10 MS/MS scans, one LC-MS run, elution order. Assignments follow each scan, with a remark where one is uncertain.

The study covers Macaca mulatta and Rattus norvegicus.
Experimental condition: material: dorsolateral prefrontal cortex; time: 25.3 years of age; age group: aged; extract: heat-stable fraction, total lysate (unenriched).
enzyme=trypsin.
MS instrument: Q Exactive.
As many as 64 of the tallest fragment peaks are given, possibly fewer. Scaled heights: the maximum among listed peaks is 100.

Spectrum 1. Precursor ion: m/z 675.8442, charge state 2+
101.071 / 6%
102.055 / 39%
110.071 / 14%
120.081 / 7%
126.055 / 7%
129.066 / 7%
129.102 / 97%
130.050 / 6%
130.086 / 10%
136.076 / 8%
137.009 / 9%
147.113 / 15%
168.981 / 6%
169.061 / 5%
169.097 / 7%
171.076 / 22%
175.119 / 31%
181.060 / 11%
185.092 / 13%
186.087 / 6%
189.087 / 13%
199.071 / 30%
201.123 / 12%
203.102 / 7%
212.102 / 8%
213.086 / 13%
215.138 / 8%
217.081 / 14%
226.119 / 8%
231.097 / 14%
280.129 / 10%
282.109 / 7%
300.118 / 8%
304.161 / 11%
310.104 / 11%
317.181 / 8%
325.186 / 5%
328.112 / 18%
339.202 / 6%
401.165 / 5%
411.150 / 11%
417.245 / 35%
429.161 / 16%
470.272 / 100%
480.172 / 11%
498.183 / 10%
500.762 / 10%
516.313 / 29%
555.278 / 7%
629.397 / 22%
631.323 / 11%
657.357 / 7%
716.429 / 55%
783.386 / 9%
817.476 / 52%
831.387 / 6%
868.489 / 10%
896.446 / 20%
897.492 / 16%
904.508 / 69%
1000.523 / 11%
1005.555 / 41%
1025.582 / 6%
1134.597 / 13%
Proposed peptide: ESETSTSLVLER [0.99]
Molecular formula: C55H95N15O24; Error: +4.7 ppm
Explained peaks:
y8	904.508
y6	716.429
y7	817.476
y9	1005.555
a1	102.055
y3	417.245
y1	175.119
b2-H2O	199.071
y4	516.313
y5	629.397
b3-H2O	328.112
b4-H2O	429.161
b2	217.081
ET internal	231.097
ET-H2O internal	213.086
y10	1134.597
a2	189.087
SL internal	201.123
y2	304.161
ET-CO internal	203.102

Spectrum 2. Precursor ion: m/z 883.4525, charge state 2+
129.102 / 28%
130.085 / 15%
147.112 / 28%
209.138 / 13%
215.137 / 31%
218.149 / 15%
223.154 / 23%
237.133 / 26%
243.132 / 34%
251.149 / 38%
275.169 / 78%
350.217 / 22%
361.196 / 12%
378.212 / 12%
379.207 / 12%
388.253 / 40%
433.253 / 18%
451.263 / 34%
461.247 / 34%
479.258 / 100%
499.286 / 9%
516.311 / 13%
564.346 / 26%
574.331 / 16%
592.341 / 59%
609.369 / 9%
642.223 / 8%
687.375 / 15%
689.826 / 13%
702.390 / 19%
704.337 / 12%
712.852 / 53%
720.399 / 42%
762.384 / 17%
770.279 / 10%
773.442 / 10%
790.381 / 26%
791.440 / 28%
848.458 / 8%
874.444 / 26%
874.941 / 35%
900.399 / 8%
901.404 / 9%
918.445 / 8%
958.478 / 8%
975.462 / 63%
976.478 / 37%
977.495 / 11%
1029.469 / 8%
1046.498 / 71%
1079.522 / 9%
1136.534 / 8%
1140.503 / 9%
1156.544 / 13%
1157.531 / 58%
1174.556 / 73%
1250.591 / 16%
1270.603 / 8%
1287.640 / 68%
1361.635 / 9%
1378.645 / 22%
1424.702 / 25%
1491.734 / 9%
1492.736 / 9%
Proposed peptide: unknown

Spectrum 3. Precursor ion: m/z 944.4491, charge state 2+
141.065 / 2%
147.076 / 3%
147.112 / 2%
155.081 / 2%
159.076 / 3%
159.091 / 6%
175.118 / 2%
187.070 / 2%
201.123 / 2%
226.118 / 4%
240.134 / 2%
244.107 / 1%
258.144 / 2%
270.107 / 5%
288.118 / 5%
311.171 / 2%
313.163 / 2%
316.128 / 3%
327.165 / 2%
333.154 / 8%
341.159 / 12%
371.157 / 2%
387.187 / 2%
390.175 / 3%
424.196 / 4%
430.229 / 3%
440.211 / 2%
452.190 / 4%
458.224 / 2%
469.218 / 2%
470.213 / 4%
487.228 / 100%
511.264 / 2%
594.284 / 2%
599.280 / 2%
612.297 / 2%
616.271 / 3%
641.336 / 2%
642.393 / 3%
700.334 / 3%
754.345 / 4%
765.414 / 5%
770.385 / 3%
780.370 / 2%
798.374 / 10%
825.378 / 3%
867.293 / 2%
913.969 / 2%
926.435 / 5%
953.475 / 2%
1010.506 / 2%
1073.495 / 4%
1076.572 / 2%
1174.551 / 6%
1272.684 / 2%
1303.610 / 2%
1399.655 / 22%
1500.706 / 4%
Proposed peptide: GTEVTPQTFTAGSQGSYR via the M+1 peak [0.99]
Molecular formula: C80H123N23O30
Explained peaks:
y13	1399.655
y11	1174.551
b3	288.118
b3-H2O	270.107
y9	926.435
y14	1500.706
y10	1073.495
y7	754.345
y8	825.378
y13²⁺	700.334
b2	159.076
b2-H2O	141.065
y1	175.118
b4	387.187
TPQ internal	327.165

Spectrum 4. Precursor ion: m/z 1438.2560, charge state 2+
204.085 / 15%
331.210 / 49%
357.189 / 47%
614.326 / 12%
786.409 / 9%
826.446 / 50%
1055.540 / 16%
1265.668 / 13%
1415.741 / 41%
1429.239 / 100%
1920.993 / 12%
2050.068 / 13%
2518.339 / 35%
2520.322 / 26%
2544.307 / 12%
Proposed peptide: RAEGLGLEQTPLPAAQTQVQATGPEVGR via the M+1 peak [0.90]
Molecular formula: C122H204N38O42; Protein: Microtubule associated protein 6 (MAP6, A0A5F8AFI8)
Explained peaks:
parent-NH3²⁺	1429.239
b8	826.446
y3	331.210
b3	357.189
b14-H2O	1415.741
y25	2518.339
b10	1055.540
b12	1265.668
y19	1920.993
y6	614.326
b25	2544.307
y8	786.409

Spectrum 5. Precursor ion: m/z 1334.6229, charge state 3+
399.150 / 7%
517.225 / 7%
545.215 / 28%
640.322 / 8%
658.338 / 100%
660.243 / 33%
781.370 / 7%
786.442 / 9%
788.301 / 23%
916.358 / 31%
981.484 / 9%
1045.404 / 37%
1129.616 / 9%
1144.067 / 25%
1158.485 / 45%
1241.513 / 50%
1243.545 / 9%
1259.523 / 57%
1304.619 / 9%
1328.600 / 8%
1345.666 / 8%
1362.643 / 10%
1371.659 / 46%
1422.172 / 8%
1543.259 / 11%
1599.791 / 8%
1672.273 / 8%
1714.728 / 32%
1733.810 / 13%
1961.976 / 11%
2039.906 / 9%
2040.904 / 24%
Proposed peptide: MEFHDQQELTPSAAEPLDTKEEESEKQSKPGEDLK via the M+1 peak [0.90]
Molecular formula: C169H266N44O66S
Explained peaks:
y6	658.338
b10	1259.523
b10-H2O	1241.513
y25²⁺	1371.659
b9	1158.485
b8	1045.404
b5	660.243
b15	1714.728
b7	916.358
b4	545.215
y20²⁺	1144.067
b18 isotope	2040.904
b6	788.301
y28²⁺	1543.259
y17	1961.976
y25-H2O²⁺	1362.643
b18	2039.906
y17²⁺	981.484
y7	786.442
y10	1129.616
b29²⁺	1672.273
y26²⁺	1422.172
y6-H2O	640.322
b23²⁺	1328.600
PGED internal	399.150
a4	517.225

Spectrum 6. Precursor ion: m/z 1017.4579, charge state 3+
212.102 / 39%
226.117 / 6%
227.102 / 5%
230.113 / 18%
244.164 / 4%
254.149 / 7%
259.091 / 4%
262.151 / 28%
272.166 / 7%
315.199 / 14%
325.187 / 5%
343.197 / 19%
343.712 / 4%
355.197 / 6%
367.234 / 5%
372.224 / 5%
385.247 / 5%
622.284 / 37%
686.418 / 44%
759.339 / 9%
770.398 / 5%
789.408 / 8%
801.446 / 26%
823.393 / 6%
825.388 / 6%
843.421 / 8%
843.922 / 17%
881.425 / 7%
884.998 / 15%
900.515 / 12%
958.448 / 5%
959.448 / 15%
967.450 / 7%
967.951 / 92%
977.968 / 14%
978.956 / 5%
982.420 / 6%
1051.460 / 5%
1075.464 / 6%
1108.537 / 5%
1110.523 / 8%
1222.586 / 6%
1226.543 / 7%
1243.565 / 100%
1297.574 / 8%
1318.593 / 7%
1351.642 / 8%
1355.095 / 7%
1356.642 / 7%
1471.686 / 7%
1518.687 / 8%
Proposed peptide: ASALLFSSDEEDQWN[Deamidated]IPASQTHSASDSR [0.70]; or ASALLFSSDEEDQWNIPASQTHSASDSR via the M+1 peak [0.10]; or ASALLFSSDEEDQ[Deamidated]WNIPASQTHSASDSR [0.05]
Explained peaks, assuming the first:
y12	1243.565
b3-H2O	212.102
y6	622.284
y2	262.151
b4	343.197
b3	230.113
y7	759.339
y13	1356.642
y12-NH3	1226.543
y14	1471.686
y10	1075.464
b4-H2O	325.187
SALL internal	385.247

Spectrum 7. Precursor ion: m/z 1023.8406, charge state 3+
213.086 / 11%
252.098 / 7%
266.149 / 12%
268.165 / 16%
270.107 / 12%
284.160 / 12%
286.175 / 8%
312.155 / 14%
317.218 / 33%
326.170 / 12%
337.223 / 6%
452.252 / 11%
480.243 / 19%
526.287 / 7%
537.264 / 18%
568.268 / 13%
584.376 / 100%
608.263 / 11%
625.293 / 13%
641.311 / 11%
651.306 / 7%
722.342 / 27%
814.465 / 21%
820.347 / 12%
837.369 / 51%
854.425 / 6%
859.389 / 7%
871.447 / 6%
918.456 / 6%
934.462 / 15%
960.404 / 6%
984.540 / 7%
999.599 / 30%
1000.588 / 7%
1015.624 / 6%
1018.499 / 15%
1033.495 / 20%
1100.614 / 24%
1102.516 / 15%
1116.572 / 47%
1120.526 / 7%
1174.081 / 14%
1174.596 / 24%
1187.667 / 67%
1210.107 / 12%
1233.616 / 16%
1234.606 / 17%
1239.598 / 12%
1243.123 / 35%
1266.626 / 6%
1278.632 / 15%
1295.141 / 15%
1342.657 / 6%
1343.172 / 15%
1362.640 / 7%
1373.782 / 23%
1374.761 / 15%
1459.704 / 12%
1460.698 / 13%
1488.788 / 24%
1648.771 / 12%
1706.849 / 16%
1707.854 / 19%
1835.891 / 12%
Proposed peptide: DPGPLGNADPVSLESMDSVSTGKTEPGLLGK via the M+1 peak [0.90]; or PDGPLGNADPVSLESMDSVSTGKTEPGLLGK via the M+1 peak [0.10]
Molecular formula: C130H214N34O49S; Protein: G protein regulated inducer of neurite outgrowth 1 (GPRIN1, F6Z5B6)
Explained peaks, assuming the first:
y6	584.376
y12	1187.667
b9	837.369
y22²⁺	1116.572
y3	317.218
y10	999.599
b8	722.342
y15	1488.788
y11	1100.614
y14	1373.782
y8	814.465
b11	1033.495
b5	480.243
y17 isotope	1707.854
b6	537.264
y17	1706.849
GPL internal	268.165
b13	1233.616
y26²⁺	1295.141
y27-NH3²⁺	1343.172
y20²⁺	1018.499
b12-H2O	1102.516
DPV internal	312.155
y23²⁺	1174.081
PLGNAD internal	568.268
y18	1835.891
PVS-H2O internal	266.149
PVS internal	284.160
b3	270.107
b9-NH3	820.347
b2	213.086
a5	452.252
b3-H2O	252.098
b7	651.306
PVSLE internal	526.287
b12	1120.526
b14	1362.640
y27-H2O²⁺	1342.657
y18²⁺	918.456
y25²⁺	1266.626

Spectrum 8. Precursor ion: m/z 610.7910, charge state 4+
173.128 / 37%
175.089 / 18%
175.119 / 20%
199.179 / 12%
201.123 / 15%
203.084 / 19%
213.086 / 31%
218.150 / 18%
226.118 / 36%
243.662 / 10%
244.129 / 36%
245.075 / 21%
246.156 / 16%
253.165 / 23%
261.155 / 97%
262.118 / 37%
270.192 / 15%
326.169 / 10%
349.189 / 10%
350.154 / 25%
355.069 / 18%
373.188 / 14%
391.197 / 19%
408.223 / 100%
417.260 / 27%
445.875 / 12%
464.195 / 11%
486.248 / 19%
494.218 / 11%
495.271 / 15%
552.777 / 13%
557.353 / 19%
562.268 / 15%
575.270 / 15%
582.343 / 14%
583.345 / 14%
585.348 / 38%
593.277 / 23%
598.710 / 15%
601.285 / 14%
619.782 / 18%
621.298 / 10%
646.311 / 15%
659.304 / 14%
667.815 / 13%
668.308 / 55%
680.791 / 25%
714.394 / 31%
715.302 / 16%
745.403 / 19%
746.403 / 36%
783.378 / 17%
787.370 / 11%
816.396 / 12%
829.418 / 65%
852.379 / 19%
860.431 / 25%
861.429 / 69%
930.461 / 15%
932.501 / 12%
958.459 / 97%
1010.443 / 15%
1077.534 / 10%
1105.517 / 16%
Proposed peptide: LRFPAEDEFPDLSAHNN[Deamidated]HMAK [0.75]; or LRFPAEDEFPDLSAHN[Deamidated]NHMAK [0.25]
Protein: Creatine kinase B-type (CKB, A0A5F8ARU4)
Explained peaks, assuming the first:
b8	958.459
b7	829.418
y12²⁺	668.308
b5	585.348
b6	714.394
b3	417.260
b2-NH3	253.165
b10-NH3²⁺	593.277
y7	852.379
y4	486.248
a5	557.353
y11²⁺	619.782
y2	218.150
b9	1105.517
b2	270.192
y9	1010.443
a8	930.461
y10²⁺	562.268
y2-NH3	201.123
b11²⁺	659.304
y12³⁺	445.875
a9	1077.534
PDL internal	326.169
PDLSAH internal	621.298
y3	349.189

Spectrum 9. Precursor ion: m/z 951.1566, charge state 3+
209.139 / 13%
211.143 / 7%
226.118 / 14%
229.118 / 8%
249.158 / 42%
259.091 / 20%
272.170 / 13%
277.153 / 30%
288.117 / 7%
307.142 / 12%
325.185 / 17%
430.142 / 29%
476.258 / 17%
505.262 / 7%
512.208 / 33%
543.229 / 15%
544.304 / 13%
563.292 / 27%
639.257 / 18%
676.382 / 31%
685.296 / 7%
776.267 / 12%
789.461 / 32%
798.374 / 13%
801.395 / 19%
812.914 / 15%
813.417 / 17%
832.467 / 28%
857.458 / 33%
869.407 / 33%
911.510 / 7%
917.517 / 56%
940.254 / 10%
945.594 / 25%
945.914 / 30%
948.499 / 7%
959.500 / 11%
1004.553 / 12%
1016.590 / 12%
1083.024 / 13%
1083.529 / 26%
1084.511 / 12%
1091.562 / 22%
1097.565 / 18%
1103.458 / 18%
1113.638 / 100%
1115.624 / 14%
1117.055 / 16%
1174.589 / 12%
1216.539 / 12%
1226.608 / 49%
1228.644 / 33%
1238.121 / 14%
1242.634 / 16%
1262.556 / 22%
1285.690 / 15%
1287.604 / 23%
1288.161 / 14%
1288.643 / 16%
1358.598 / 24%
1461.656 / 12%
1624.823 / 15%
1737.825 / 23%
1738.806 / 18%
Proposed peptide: LYVELHRGEEPGGGQDPVQLLSGFPR via the M+1 peak [0.99]
Molecular formula: C127H196N36O39
Explained peaks:
y10	1113.638
y8	917.517
b10	1226.608
a2	249.158
PGGGQD internal	512.208
b16²⁺	869.407
y7	789.461
y6	676.382
b2	277.153
y5	563.292
b16	1737.825
EE internal	259.091
b9	1097.565
PVQ internal	325.185
y16²⁺ isotope	813.417
y4	476.258
y21²⁺	1117.055
y16²⁺	812.914
y16	1624.823
y23²⁺	1238.121
y2	272.170
y9	1016.590
VE internal	229.118
b4	505.262
b7	911.510

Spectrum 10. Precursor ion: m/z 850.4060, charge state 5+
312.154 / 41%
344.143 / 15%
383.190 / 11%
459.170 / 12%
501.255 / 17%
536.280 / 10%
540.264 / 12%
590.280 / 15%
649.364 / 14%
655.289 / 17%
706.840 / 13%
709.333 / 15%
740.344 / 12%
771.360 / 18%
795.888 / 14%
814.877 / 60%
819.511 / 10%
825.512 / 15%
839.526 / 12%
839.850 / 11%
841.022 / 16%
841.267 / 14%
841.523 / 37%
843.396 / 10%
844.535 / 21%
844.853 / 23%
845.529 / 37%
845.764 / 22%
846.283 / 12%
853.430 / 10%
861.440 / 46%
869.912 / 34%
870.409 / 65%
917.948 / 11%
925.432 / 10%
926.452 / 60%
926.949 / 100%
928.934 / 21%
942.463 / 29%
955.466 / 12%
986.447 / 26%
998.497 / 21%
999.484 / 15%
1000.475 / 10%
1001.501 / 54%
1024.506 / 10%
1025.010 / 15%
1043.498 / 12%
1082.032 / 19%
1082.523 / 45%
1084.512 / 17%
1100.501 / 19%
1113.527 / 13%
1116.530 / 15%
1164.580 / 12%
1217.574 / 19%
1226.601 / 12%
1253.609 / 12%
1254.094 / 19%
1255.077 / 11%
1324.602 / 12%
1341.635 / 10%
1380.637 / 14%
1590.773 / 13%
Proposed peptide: TGEKPN[Deamidated]GSVEPERELDLPVDLDDISEADLDHPDLFQNK [0.35]
Explained peaks:
b17²⁺	926.949
b16²⁺	870.409
y14²⁺	814.877
y7	861.440
b20²⁺	1082.523
PVD internal	312.154
y17²⁺	986.447
y16²⁺	928.934
y8	998.497
y19²⁺	1100.501
b23²⁺	1254.094
y13²⁺	771.360
PVDLDD internal	655.289
DLD internal	344.143
b19²⁺	1025.010
y5	649.364
y9	1113.527
y12²⁺	706.840
DLDD internal	459.170
y10	1226.601
PVDLD internal	540.264
y11-NH3	1324.602
b17-H2O²⁺	917.948
y4	536.280
y11	1341.635